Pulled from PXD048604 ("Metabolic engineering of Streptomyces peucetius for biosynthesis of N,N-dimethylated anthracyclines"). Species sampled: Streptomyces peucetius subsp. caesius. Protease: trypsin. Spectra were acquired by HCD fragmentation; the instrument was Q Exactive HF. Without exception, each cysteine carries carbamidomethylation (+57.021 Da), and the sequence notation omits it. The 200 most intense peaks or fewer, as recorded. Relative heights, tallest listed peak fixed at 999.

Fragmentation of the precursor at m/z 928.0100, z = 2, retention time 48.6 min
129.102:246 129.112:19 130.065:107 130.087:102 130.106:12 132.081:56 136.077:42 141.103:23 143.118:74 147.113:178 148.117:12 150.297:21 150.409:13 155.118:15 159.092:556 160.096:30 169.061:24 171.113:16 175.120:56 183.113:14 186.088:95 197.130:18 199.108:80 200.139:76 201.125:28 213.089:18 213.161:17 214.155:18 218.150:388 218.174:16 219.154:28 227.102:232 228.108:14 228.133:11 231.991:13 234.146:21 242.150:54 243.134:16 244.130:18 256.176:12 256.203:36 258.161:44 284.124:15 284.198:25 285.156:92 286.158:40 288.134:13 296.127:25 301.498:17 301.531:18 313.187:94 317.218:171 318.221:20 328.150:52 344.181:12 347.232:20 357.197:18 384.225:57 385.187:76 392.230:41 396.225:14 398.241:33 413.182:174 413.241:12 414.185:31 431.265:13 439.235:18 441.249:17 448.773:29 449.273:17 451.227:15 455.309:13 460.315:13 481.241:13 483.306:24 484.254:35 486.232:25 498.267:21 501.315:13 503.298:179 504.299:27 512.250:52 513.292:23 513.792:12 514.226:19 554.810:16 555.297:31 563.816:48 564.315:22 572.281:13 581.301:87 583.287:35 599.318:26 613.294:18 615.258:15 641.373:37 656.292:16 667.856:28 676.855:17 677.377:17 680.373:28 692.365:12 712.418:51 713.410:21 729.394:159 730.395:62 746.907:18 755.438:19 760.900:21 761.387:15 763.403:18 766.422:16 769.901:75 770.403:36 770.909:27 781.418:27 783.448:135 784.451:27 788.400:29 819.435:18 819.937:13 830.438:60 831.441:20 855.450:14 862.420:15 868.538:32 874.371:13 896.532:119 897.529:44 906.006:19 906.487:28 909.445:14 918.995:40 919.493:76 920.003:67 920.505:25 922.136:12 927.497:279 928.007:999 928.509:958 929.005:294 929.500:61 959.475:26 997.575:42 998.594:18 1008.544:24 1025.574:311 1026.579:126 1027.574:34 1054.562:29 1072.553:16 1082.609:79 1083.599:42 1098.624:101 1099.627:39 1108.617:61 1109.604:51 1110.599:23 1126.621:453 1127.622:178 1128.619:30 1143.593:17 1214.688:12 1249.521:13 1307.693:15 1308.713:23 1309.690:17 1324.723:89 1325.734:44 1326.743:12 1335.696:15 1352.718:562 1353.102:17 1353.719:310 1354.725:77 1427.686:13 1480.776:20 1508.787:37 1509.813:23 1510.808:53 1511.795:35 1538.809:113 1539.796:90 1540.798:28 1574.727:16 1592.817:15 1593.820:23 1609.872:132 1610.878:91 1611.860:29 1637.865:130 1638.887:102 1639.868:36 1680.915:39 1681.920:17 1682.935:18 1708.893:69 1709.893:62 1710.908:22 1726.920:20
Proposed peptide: RVNLGTAALETPEWVAK
Estimated probability: 0.99
Mass error: +3.0 ppm
Intensity explained: 78%
Bonds covered: 11 of 16
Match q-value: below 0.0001
Measured neutral mass: 1854.005 Da
Order taken from the database: R1-V2, N3-L4, G5-T6, P12-E13
Marked peaks: 129.102 (y1-H2O+), 129.112 (a1+), 130.087 (y1-NH3+), 143.118 (internal-LG-CO), 147.113 (y1+), 148.117 (y1+ M+1), 159.092 (imm W), 160.096 (imm W M+1), 171.113 (internal-LG), 199.108 (internal-TP), 200.139 (y2-H2O+), 201.125 (y2-NH3+), 218.150 (y2+), 219.154 (y2+ M+1), 227.102 (internal-PE), 228.108 (internal-PE M+1), 228.133 (internal-NL), 243.134 (internal-LE), 244.130 (internal-TAA), 256.176 (b2+), 258.161 (internal-WV-CO), 285.156 (internal-NLG), 286.158 (internal-WV), 317.218 (y3+), 318.221 (y3+ M+1), 328.150 (internal-ETP), 344.181 (internal-LET), 384.225 (internal-VNLG), 392.230 (b8++), 413.182 (internal-PEW), 414.185 (internal-PEW M+1), 448.773 (b9++), 449.273 (b9++ M+1), 455.309 (a4+), 483.306 (b4+), 486.232 (internal-EWVA), 503.298 (y4+), 504.299 (y4+ M+1), 512.250 (internal-PEWV), 513.292 (b10++), 513.792 (b10++ M+1), 554.810 (b11-H2O++), 555.297 (b11-NH3++), 563.816 (b11++), 564.315 (b11++ M+1), 583.287 (internal-PEWVA), 641.373 (b6+), 667.856 (b13-H2O++), 729.394 (y6+), 730.395 (y6+ M+1), 760.900 (b14-H2O++), 761.387 (b14-NH3++), 766.422 (b8-NH3+), 769.901 (b14++), 770.403 (b14++ M+1), 770.909 (b14++ M+2), 783.448 (b8+), 784.451 (b8+ M+1), 819.435 (b15++), 819.937 (b15++ M+1), 830.438 (y7+), 831.441 (y7+ M+1), 868.538 (a9+), 896.532 (b9+), 897.529 (b9+ M+1), 918.995 (prec-H2O++), 919.493 (prec-NH3++), 920.003 (prec-NH3++ M+1), 920.505 (prec-NH3++ M+2), 928.007 (prec++), 928.509 (prec++ M+1), 929.005 (prec++ M+2), 929.500 (prec++ M+3), 997.575 (a10+), 1008.544 (b10-NH3+), 1025.574 (b10+), 1026.579 (b10+ M+1), 1027.574 (b10+ M+2), 1054.562 (y9-H2O+), 1098.624 (a11+), 1099.627 (a11+ M+1), 1108.617 (b11-H2O+), 1109.604 (b11-NH3+), 1110.599 (b11-NH3+ M+1), 1126.621 (b11+), 1127.622 (b11+ M+1), 1128.619 (b11+ M+2), 1324.723 (a13+), 1325.734 (a13+ M+1), 1326.743 (a13+ M+2), 1335.696 (b13-NH3+), 1352.718 (b13+), 1353.719 (b13+ M+1), 1354.725 (b13+ M+2), 1510.808 (a14+), 1538.809 (b14+), 1609.872 (a15+), 1610.878 (a15+ M+1), 1637.865 (b15+), 1680.915 (a16+), 1681.920 (a16+ M+1), 1682.935 (a16+ M+2), 1708.893 (b16+), 1709.893 (b16+ M+1), 1710.908 (b16+ M+2)